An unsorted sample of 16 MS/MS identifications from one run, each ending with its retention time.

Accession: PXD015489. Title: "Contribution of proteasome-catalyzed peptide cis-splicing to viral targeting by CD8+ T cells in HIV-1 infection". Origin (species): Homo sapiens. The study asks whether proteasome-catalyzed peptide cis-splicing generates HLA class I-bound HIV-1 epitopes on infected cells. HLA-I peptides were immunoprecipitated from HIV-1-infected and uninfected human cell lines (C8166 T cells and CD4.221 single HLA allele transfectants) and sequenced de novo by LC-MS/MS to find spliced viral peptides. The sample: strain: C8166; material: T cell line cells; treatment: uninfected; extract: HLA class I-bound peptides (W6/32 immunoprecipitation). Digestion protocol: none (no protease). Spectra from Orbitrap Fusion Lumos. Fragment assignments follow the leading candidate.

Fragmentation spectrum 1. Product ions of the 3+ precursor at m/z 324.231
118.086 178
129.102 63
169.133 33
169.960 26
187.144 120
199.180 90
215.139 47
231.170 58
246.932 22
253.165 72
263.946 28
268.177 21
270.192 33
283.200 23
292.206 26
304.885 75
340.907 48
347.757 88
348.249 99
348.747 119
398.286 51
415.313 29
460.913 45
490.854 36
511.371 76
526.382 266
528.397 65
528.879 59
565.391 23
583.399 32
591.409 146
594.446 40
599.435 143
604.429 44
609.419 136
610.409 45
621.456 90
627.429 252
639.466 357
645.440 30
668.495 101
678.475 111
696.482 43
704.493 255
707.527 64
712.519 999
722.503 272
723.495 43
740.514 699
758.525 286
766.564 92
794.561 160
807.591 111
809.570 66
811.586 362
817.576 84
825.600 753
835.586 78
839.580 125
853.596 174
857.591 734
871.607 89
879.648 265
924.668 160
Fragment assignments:
m/z 118.086: y1 +V
m/z 231.170: y2 +L
m/z 857.591: y7
m/z 511.371: b4
m/z 639.466: b5 +K
m/z 740.514: b6 +T
m/z 853.596: b7 +L
m/z 839.580: y7-18
m/z 621.456: b5-18
m/z 722.503: b6-18
m/z 835.586: b7-18
m/z 199.180: a2
m/z 712.519: a6
m/z 825.600: a7
m/z 398.286: internal-LRK
m/z 526.382: internal-LRKK
Rank 1: LLRKKTLV
Assignment confidence: very likely, 95%
Other contenders: none close
Recorded at 25.9 min

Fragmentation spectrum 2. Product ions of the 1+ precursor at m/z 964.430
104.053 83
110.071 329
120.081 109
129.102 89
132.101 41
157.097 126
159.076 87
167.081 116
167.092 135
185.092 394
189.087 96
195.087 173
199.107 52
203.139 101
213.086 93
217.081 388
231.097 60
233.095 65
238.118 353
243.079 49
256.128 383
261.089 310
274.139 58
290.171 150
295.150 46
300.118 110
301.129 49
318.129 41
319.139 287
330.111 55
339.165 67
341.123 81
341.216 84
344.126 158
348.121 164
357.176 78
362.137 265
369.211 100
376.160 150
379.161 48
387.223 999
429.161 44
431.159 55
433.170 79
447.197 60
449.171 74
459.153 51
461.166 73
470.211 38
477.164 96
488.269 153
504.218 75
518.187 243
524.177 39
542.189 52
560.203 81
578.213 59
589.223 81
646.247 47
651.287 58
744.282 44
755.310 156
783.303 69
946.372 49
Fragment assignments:
m/z 132.101: y1 +I
m/z 203.139: y2 +A
m/z 290.171: y3 +S
m/z 387.223: y4 +P
m/z 488.269: y5 +T
m/z 217.081: b2 +SE
m/z 348.121: b3 +M
m/z 477.164: b4 +E
m/z 578.213: b5 +T
m/z 369.211: y4-18
m/z 459.153: b4-18
m/z 560.203: b5-18
m/z 744.282: b7-18
m/z 189.087: a2
m/z 449.171: a4
m/z 238.118: internal-PSA-18
m/z 256.128: internal-PSA
m/z 344.126: internal-MET-18
m/z 357.176: internal-TPSA
m/z 362.137: internal-MET
m/z 104.053: imm(M)
Rank 1: SEMETPSAI
Assignment confidence: near certain, 99%
Other contenders: none close
Recorded at 47.2 min

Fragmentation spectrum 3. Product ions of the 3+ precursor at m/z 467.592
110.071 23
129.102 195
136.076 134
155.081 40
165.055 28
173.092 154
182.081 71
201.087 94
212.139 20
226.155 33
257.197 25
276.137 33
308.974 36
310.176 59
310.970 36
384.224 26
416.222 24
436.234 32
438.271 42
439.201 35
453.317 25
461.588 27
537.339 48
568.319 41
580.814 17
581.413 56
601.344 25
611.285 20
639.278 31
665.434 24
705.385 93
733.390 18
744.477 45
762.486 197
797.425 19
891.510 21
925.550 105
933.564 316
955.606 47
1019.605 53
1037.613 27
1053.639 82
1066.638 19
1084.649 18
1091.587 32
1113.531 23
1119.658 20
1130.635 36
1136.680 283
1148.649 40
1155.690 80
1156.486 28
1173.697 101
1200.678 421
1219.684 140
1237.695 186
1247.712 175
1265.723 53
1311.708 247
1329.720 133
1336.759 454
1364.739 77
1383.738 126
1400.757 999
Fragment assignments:
m/z 182.081: y1 +Y
m/z 310.176: y2 +K
m/z 438.271: y3 +K
m/z 537.339: y4 +V
m/z 665.434: y5 +K
m/z 762.486: y6 +P
m/z 925.550: y7 +Y
m/z 1053.639: y8 +K
m/z 1200.678: y9 +M[Oxidation]
m/z 1329.720: y10 +E
m/z 201.087: b2 +AE
m/z 639.278: b5 +M[Oxidation]KY
m/z 1091.587: b9
m/z 1219.684: b10 +K
m/z 1136.680: y9-64
m/z 1265.723: y10-64
m/z 1311.708: y10-18
m/z 1155.690: b10-64
m/z 601.344: b10-18^2
m/z 173.092: a2
m/z 611.285: a5
m/z 461.588: p-18^3
m/z 1400.757: p
m/z 439.201: internal-M[Oxidation]KY
m/z 453.317: internal-PKVK
m/z 581.413: internal-PKVKK
m/z 136.076: imm(Y)
Rank 1: AEM[Oxidation]KYPKVKKY
Assignment confidence: near certain, 99%
Other contenders: none close
Recorded at 24.2 min

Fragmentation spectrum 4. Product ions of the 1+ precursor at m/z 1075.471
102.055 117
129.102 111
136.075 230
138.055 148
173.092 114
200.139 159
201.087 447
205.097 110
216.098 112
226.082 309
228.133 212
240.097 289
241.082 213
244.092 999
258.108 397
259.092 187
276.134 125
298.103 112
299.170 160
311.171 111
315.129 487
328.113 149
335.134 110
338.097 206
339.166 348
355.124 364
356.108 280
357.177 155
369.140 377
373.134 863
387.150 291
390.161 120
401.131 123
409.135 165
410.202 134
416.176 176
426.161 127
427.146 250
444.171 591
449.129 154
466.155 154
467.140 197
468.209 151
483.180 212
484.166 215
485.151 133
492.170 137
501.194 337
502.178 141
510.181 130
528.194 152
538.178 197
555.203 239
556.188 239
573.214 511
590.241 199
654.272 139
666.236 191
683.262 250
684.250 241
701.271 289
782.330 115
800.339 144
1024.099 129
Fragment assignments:
m/z 205.097: y1 +W
m/z 276.134: y2 +A
m/z 201.087: b2 +AE
m/z 315.129: b3 +N
m/z 444.171: b4 +E
m/z 573.214: b5 +E
m/z 701.271: b6 +Q
m/z 800.339: b7 +V
m/z 426.161: b4-18
m/z 427.146: b4-17
m/z 555.203: b5-18
m/z 556.188: b5-17
m/z 683.262: b6-18
m/z 684.250: b6-17
m/z 782.330: b7-18
m/z 173.092: a2
m/z 416.176: a4
m/z 299.170: internal-QVA
m/z 339.166: internal-EQV-18
m/z 355.124: internal-ENE-18
m/z 357.177: internal-EQV
m/z 369.140: internal-EEQ-18
m/z 373.134: internal-ENE
m/z 387.150: internal-EEQ
m/z 501.194: internal-NEEQ
m/z 502.178: internal-ENEE
m/z 102.055: imm(E)
Rank 1: AENEEQVAW
Assignment confidence: near certain, 99%
Other contenders: none close
Recorded at 50.7 min

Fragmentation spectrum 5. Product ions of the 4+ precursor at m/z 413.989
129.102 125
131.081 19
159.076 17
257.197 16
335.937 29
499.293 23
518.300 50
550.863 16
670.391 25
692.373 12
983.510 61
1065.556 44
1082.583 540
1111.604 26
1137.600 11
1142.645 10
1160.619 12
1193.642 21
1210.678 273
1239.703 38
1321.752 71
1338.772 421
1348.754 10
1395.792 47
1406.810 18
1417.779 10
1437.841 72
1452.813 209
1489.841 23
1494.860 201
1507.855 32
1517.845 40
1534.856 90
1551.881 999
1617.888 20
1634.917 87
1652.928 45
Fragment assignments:
m/z 692.373: y6
m/z 1082.583: y9 +PHR
m/z 1210.678: y10 +K
m/z 1338.772: y11 +K
m/z 1437.841: y12 +V
m/z 1494.860: y13 +G
m/z 1551.881: y14 +G
m/z 159.076: b2 +TG
m/z 1065.556: y9-17
m/z 1193.642: y10-17
m/z 1321.752: y11-17
m/z 1534.856: y14-17
m/z 1417.779: b13-17
m/z 1517.845: b14-18
m/z 131.081: a2
m/z 1652.928: p
m/z 257.197: internal-KK
Rank 1: TGGVKKPHRYRPGTV
Assignment confidence: near certain, 99%
Other contenders: none close
Recorded at 24.1 min

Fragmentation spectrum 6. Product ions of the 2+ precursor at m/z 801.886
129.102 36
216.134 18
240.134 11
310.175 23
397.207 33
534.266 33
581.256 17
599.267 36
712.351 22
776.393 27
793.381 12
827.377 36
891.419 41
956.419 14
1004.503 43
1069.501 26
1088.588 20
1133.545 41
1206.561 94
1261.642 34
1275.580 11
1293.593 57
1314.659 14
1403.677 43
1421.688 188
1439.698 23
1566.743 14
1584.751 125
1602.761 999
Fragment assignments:
m/z 310.175: y2 +KY
m/z 397.207: y3 +S
m/z 534.266: y4 +H
m/z 776.393: y6 +EI
m/z 891.419: y7 +D
m/z 1004.503: y8 +I
m/z 1133.545: y9 +E
m/z 1261.642: y10 +K
m/z 599.267: b5
m/z 712.351: b6 +I
m/z 827.377: b7 +D
m/z 956.419: b8 +E
m/z 1069.501: b9 +I
m/z 1206.561: b10 +H
m/z 1293.593: b11 +S
m/z 1421.688: b12 +K
m/z 581.256: b5-18
m/z 1275.580: b11-18
m/z 1403.677: b12-18
m/z 1602.761: p
Rank 1: [Gln->pyro-Glu]-QTEKEIDEIHSKY
Assignment confidence: near certain, 99%
Other contenders: none close
Recorded at 37.9 min

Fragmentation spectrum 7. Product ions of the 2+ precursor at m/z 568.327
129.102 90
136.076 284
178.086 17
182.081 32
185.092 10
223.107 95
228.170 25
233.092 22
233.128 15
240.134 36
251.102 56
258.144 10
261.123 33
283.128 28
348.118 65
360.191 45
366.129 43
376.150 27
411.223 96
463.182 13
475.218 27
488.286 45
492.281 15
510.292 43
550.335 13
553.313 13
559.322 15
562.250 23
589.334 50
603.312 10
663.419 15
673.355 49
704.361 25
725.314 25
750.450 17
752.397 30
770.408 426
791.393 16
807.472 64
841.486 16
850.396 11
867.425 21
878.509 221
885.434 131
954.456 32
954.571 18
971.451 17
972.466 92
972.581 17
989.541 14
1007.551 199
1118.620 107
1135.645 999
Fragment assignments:
m/z 182.081: y1 +Y
m/z 550.335: y4 +VRL
m/z 663.419: y5 +I
m/z 750.450: y6 +S
m/z 807.472: y7 +G
m/z 878.509: y8 +A
m/z 1007.551: y9 +E
m/z 258.144: b2 +KE
m/z 841.486: b8
m/z 954.571: b9 +L
m/z 989.541: y9-18
m/z 240.134: b2-18
m/z 559.322: p-18^2
m/z 1135.645: p
m/z 136.076: imm(Y)
Rank 1: KEAGSIVRLY
Assignment confidence: near certain, 99%
Other contenders: none close
Likely also present: YSDPYVKTY/2 at m/z 568.27, with b2 251.102, y2 283.128, b3 366.129, y3 411.223, b4 463.182, y4 510.292, y5 673.355, b6 725.314, y6 770.408, y7 885.434, b8 954.456, y8 972.466
Recorded at 37.3 min

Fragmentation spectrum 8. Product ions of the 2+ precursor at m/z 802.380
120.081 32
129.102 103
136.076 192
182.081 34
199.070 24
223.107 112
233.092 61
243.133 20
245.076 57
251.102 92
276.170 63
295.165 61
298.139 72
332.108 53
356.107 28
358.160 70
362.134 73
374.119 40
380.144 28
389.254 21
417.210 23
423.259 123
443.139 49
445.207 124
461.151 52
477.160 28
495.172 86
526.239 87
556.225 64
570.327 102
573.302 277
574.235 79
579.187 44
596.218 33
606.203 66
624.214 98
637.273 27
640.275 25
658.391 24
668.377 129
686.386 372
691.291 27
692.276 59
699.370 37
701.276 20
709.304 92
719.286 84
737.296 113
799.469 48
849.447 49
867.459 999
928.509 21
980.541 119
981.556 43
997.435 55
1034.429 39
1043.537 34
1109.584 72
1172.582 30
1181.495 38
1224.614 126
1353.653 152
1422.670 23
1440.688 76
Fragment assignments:
m/z 182.081: y1 +Y
m/z 295.165: y2 +L
m/z 423.259: y3 +K
m/z 570.327: y4 +F
m/z 699.370: y5 +E
m/z 867.459: y7 +PA
m/z 980.541: y8 +L
m/z 1109.584: y9 +E
m/z 1224.614: y10 +D
m/z 1353.653: y11 +E
m/z 1440.688: y12 +S
m/z 251.102: b2 +YS
m/z 380.144: b3 +E
m/z 495.172: b4 +D
m/z 624.214: b5 +E
m/z 737.296: b6 +L
m/z 1034.429: b9 +PAE
m/z 1181.495: b10 +F
m/z 1422.670: b12 +KL
m/z 849.447: y7-18
m/z 233.092: b2-18
m/z 362.134: b3-18
m/z 477.160: b4-18
m/z 606.203: b5-18
m/z 719.286: b6-18
m/z 223.107: a2
m/z 596.218: a5
m/z 709.304: a6
m/z 243.133: internal-EL
m/z 245.076: internal-ED
m/z 276.170: internal-FK
m/z 298.139: internal-PAE
m/z 332.108: internal-SED
m/z 356.107: internal-EDE-18
m/z 358.160: internal-DEL
m/z 374.119: internal-EDE
m/z 389.254: internal-FKL
m/z 445.207: internal-PAEF
m/z 461.151: internal-SEDE
m/z 573.302: internal-PAEFK
m/z 686.386: internal-PAEFKL
m/z 120.081: imm(F)
m/z 136.076: imm(Y)
Rank 1: YSEDELPAEFKLY
Assignment confidence: near certain, 99%
Other contenders: none close
Recorded at 71.2 min

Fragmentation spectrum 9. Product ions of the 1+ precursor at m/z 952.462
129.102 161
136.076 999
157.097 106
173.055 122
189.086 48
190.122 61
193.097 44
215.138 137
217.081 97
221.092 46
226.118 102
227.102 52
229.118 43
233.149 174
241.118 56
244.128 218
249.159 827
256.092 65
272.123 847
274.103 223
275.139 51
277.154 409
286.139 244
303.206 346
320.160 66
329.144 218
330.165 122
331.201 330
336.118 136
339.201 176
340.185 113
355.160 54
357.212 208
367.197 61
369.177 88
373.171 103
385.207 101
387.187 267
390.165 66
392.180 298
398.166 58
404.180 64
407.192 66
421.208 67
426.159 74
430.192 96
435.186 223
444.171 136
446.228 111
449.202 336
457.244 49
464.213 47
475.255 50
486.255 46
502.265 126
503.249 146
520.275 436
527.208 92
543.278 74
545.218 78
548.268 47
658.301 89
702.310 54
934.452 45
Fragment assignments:
m/z 233.149: y2 +TL
m/z 277.154: b2 +YL
m/z 392.180: b3 +D
m/z 449.202: b4 +G
m/z 548.268: b5 +V
m/z 215.138: y2-18
m/z 330.165: y3-18
m/z 387.187: y4-18
m/z 486.255: y5-18
m/z 543.278: y6-18
m/z 658.301: y7-18
m/z 702.310: b7-18
m/z 249.159: a2
m/z 421.208: a4
m/z 520.275: a5
m/z 934.452: p-18
m/z 256.092: internal-GDT-18
m/z 272.123: internal-DGV
m/z 274.103: internal-GDT
m/z 286.139: internal-LDG
m/z 329.144: internal-DGVG
m/z 373.171: internal-VGDT
m/z 385.207: internal-LDGV
m/z 136.076: imm(Y)
Rank 1: YLDGVGDTL
Assignment confidence: near certain, 99%
Other contenders: none close
Recorded at 63.9 min

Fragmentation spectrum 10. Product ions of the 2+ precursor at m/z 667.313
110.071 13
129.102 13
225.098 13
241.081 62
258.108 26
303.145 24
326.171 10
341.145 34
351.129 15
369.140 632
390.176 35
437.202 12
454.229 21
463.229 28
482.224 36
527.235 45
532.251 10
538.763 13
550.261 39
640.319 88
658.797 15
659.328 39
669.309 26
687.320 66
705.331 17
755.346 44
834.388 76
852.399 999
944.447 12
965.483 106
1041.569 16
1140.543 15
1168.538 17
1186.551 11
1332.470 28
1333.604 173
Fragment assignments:
m/z 303.145: y2 +HF
m/z 390.176: y3 +S
m/z 527.235: y4 +H
m/z 640.319: y5 +L
m/z 755.346: y6 +D
m/z 852.399: y7 +P
m/z 965.483: y8 +L
m/z 241.081: b2 +[Gln->pyro-Glu]-QE
m/z 369.140: b3 +Q
m/z 482.224: b4 +L
m/z 944.447: b8
m/z 1168.538: b10 +SH
m/z 834.388: y7-18
m/z 538.763: y9-17^2
m/z 351.129: b3-18
m/z 341.145: a3
m/z 454.229: a4
m/z 1140.543: a10
m/z 658.797: p-17^2
m/z 225.098: internal-HS
m/z 258.108: internal-EQ
m/z 326.171: internal-LPD
m/z 463.229: internal-PDLH
m/z 550.261: internal-PDLHS
m/z 687.320: internal-PDLHSH
m/z 110.071: imm(H)
Rank 1: [Gln->pyro-Glu]-QEQLPDLHSHF
Assignment confidence: near certain, 99%
Other contenders: none close
Recorded at 57.8 min

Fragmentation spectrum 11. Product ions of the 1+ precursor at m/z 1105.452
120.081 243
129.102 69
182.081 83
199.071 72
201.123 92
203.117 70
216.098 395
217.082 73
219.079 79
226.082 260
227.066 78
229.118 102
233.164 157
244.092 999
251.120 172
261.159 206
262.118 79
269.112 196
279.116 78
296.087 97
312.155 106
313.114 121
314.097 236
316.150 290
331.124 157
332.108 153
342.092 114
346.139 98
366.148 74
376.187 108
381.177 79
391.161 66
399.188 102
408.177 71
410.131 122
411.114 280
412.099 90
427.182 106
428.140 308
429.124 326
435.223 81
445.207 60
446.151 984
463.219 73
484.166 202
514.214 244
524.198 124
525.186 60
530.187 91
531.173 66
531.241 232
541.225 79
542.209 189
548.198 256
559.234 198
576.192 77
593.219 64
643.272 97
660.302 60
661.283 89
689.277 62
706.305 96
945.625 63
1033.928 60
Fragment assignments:
m/z 182.081: y1 +Y
m/z 269.112: y2 +S
m/z 660.302: y5 +LFM
m/z 244.092: b2 +NE
m/z 331.124: b3 +S
m/z 446.151: b4 +D
m/z 559.234: b5 +L
m/z 706.305: b6 +F
m/z 428.140: b4-18
m/z 429.124: b4-17
m/z 541.225: b5-18
m/z 542.209: b5-17
m/z 689.277: b6-17
m/z 216.098: a2
m/z 531.241: a5
m/z 199.071: internal-ES-18
m/z 201.123: internal-DL-28
m/z 217.082: internal-ES
m/z 219.079: internal-MS
m/z 229.118: internal-DL
m/z 233.164: internal-LF-28
m/z 251.120: internal-FM-28
m/z 261.159: internal-LF
m/z 279.116: internal-FM
m/z 314.097: internal-ESD-18
m/z 316.150: internal-SDL
m/z 332.108: internal-ESD
m/z 366.148: internal-FMS
m/z 376.187: internal-DLF
m/z 463.219: internal-SDLF
m/z 120.081: imm(F)
Rank 1: NESDLFMSY
Assignment confidence: near certain, 99%
Other contenders: none close
Recorded at 72.5 min

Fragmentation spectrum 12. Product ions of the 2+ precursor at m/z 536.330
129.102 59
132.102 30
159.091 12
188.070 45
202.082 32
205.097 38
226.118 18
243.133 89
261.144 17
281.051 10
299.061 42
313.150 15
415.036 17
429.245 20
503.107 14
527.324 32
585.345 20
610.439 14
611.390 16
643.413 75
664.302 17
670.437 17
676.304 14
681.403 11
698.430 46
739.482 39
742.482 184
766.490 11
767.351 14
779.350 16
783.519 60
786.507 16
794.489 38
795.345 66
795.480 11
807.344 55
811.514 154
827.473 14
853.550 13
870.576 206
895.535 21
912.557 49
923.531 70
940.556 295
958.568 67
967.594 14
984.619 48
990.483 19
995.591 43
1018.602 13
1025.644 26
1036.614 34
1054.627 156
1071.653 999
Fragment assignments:
m/z 132.102: y1 +L
m/z 261.144: y2 +E
m/z 643.413: y5 +RIL
m/z 742.482: y6 +V
m/z 870.576: y7 +K
m/z 984.619: y8 +N
m/z 202.082: b2 +SN
m/z 429.245: b4 +KV
m/z 585.345: b5 +R
m/z 698.430: b6 +I
m/z 811.514: b7 +L
m/z 940.556: b8 +E
m/z 243.133: y2-18
m/z 853.550: y7-17
m/z 967.594: y8-17
m/z 313.150: b3-17
m/z 681.403: b6-17
m/z 794.489: b7-17
m/z 923.531: b8-17
m/z 670.437: a6
m/z 783.519: a7
m/z 912.557: a8
m/z 527.324: p-18^2
m/z 1071.653: p
Rank 1: SNKVRILEL
Assignment confidence: near certain, 99%
Other contenders: none close
Recorded at 41.4 min

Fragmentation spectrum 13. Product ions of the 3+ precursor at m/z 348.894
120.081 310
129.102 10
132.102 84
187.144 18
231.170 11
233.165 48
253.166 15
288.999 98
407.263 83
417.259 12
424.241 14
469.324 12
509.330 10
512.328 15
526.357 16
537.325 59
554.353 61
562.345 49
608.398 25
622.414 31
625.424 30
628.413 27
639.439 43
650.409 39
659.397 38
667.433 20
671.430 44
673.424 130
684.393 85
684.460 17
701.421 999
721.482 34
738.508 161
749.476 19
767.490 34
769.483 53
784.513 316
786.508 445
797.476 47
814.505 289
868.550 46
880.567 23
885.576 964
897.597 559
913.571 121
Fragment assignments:
m/z 132.102: y1 +L
m/z 231.170: y2 +V
m/z 628.413: y5 +QRL
m/z 784.513: y6 +R
m/z 897.597: y7 +L
m/z 417.259: b3 +FLR
m/z 701.421: b5 +QR
m/z 814.505: b6 +L
m/z 913.571: b7 +V
m/z 767.490: y6-17
m/z 880.567: y7-17
m/z 684.393: b5-17
m/z 797.476: b6-17
m/z 233.165: a2
m/z 673.424: a5
m/z 786.508: a6
m/z 885.576: a7
m/z 554.353: internal-LRQR
m/z 120.081: imm(F)
Rank 1: FLRQRLVL
Assignment confidence: near certain, 98%
Other contenders: none close
Recorded at 43.1 min

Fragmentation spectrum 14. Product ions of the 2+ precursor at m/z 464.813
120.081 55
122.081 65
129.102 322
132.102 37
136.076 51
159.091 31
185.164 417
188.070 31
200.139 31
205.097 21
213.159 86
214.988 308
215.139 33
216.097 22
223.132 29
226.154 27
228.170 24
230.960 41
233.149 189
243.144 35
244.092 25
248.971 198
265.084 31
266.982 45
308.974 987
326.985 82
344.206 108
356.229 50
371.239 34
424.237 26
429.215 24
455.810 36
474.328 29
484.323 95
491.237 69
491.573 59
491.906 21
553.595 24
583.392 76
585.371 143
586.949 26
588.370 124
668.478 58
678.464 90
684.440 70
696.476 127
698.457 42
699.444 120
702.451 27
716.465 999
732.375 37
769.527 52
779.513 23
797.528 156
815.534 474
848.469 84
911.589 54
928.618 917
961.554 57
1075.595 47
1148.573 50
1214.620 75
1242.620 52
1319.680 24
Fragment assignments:
m/z 132.102: y1 +L
m/z 233.149: y2 +T
m/z 474.328: y4 +KI
m/z 588.370: y5 +N
m/z 716.465: y6 +K
m/z 815.534: y7 +V
m/z 213.159: b2 +LV
m/z 583.392: b5 +KNK
m/z 696.476: b6 +I
m/z 797.528: b7 +T
m/z 215.139: y2-18
m/z 698.457: y6-18
m/z 699.444: y6-17
m/z 678.464: b6-18
m/z 779.513: b7-18
m/z 185.164: a2
m/z 668.478: a6
m/z 769.527: a7
m/z 455.810: p-18^2
m/z 928.618: p
m/z 356.229: internal-NKI
m/z 371.239: internal-KNK
m/z 484.323: internal-KNKI
Rank 1: LVKNKITL
Assignment confidence: near certain, 99%
Other contenders: none close
Recorded at 31.0 min

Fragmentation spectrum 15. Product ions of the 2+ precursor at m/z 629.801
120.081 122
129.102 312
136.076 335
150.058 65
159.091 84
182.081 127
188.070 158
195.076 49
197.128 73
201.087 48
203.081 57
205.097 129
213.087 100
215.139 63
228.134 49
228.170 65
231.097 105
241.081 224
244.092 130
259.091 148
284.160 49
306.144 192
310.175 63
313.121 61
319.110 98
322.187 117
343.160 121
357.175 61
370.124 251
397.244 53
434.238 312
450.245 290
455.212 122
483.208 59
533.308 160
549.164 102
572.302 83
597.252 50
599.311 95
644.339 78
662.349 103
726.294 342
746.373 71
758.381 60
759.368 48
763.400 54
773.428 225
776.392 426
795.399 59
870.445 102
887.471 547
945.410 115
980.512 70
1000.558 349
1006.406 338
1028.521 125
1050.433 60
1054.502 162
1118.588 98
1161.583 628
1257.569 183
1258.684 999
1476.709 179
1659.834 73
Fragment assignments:
m/z 205.097: y1 +W
m/z 306.144: y2 +T
m/z 434.238: y3 +K
m/z 533.308: y4 +V
m/z 662.349: y5 +E
m/z 776.392: y6 +N
m/z 241.081: b2 +[Gln->pyro-Glu]-QE
m/z 370.124: b3 +E
m/z 483.208: b4 +I
m/z 597.252: b5 +N
m/z 726.294: b6 +E
m/z 1054.502: b9 +VKT
m/z 644.339: y5-18
m/z 758.381: y6-18
m/z 759.368: y6-17
m/z 213.087: a2
m/z 455.212: a4
m/z 343.160: internal-NEV
m/z 357.175: internal-EIN
m/z 159.091: imm(W)
Rank 1: [Gln->pyro-Glu]-QEEINEVKTW
Assignment confidence: near certain, 99%
Other contenders: none close
Recorded at 62.7 min

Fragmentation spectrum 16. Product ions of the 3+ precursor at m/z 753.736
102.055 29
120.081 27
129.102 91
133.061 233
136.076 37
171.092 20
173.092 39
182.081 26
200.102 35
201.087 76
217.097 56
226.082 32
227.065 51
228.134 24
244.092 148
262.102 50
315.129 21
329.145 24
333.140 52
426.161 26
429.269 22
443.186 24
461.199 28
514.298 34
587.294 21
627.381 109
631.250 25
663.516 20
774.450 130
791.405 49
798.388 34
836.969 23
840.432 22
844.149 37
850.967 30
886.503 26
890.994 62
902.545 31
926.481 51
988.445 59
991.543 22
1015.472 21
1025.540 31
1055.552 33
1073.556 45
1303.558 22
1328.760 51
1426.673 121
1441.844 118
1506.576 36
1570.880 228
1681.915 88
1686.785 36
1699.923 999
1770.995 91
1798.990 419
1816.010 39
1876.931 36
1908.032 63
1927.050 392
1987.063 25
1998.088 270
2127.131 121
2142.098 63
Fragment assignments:
m/z 133.061: y1 +N
m/z 262.102: y2 +E
m/z 333.140: y3 +A
m/z 461.199: y4 +Q
m/z 1987.063: y17
m/z 514.298: b5
m/z 627.381: b6 +I
m/z 774.450: b7 +F
m/z 902.545: b8 +K
m/z 1328.760: b12
m/z 1441.844: b13 +L
m/z 1570.880: b14 +E
m/z 1699.923: b15 +E
m/z 1798.990: b16 +V
m/z 1927.050: b17 +Q
m/z 1998.088: b18 +A
m/z 2127.131: b19 +E
m/z 244.092: y2-18
m/z 315.129: y3-18
m/z 443.186: y4-18
m/z 1681.915: b15-18
m/z 890.994: b16-18^2
m/z 1055.552: b19-17^2
m/z 1770.995: a16
m/z 173.092: internal-AE-28
m/z 200.102: internal-QA
m/z 201.087: internal-AE
m/z 228.134: internal-VQ
m/z 329.145: internal-QAE
m/z 102.055: imm(E)
m/z 120.081: imm(F)
Rank 1: GQSKLIFKPDLTLEEVQAEN
Assignment confidence: near certain, 99%
Other contenders: none close
Recorded at 60.5 min